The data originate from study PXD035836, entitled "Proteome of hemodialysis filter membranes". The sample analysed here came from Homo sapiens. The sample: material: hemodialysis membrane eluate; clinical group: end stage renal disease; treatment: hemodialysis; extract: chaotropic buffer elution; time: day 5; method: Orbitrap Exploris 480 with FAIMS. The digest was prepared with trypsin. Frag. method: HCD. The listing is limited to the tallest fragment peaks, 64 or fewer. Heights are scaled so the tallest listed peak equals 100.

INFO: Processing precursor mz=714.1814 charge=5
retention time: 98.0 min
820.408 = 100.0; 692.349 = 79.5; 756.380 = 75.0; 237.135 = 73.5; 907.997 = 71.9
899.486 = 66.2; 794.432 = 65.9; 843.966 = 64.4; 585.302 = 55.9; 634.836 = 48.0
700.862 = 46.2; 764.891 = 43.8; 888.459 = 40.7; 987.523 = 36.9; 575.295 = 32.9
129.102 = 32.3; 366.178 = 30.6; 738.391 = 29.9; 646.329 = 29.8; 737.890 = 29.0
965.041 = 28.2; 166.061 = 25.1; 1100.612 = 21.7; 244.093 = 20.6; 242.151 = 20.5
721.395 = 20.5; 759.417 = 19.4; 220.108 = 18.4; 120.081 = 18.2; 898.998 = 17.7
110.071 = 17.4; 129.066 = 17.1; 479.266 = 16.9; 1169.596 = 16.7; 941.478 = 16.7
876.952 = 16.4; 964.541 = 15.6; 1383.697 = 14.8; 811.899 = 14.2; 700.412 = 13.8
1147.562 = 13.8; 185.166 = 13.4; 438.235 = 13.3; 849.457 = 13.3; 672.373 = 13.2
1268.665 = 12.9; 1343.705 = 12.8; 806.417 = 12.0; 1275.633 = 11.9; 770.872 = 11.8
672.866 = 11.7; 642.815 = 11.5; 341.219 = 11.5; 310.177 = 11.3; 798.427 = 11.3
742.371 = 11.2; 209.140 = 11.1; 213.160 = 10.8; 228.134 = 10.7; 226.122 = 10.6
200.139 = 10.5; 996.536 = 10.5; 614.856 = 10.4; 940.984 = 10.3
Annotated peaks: y2 at 310.177, y3 at 438.235, y4 at 575.295, y5 at 646.329, y6 at 759.417, y7 at 888.459, y8 at 987.523, y9 at 1100.612, y10²⁺ at 614.856, y11²⁺ at 672.373, y12²⁺ at 737.890, y13²⁺ at 794.432, y14²⁺ at 843.966, y15²⁺ at 907.997, y16²⁺ at 964.541, b2 at 237.135, b3 at 366.178, b4 at 479.266, b6 at 721.395, b9 at 1169.596, b9²⁺ at 585.302, b10 at 1268.665, b10²⁺ at 634.836, b11 at 1383.697, b11²⁺ at 692.349, b12²⁺ at 756.380, b13²⁺ at 820.408, b14²⁺ at 876.952, b15²⁺ at 940.984, y1-H2O at 129.102, y15-H2O²⁺ at 898.998, y15-NH3²⁺ at 899.486, b13-NH3²⁺ at 811.899, a2 at 209.140, internal VL-CO at 185.166, internal QV-CO at 200.139, internal VL at 213.160, internal QV at 228.134, internal QI at 242.151, internal DQ at 244.093, internal IQV at 341.219, imm. H at 110.071, y12²⁺+i at 738.391, b15²⁺+i at 941.478, y16²⁺+i at 965.041
Candidate sequences:
  VHELIERYEVDQQIQVLMDKLVELAHQYK: 0.99
Modifications: none | Error: +2.9 ppm | Intensity explained: 81% | Cleavages seen: 23 of 28 | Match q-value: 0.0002 | Neutral mass: 3565.871 Da | Residues the ladder does not order: V1-H2, I5-E6, R7-E9, Y28-K29